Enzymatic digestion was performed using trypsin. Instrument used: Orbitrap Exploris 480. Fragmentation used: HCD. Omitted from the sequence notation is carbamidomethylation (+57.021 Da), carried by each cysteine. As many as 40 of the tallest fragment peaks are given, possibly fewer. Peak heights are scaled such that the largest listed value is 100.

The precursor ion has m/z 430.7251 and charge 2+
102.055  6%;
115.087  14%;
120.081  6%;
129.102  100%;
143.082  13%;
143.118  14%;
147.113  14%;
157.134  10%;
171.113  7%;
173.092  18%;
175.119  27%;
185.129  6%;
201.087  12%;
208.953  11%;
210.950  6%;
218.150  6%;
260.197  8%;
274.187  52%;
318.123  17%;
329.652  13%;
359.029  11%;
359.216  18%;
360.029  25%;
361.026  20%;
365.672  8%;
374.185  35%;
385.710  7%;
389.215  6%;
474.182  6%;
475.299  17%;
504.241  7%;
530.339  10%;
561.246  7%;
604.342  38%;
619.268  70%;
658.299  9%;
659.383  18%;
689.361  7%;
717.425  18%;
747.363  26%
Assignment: IKDDDVR [99%]
Modified residues: none | Explained intensity: 33% | Cleavages seen: 6 of 6 | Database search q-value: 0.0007 | Order not fixed by the main ion series: none
Peak assignments: 175.119 [y1], 274.187 [y2], 389.215 [y3], 504.241 [y4], 619.268 [y5], 747.363 [y6], 374.185 [y6^2], 365.672 [y6-NH3^2], 474.182 [int KDDD]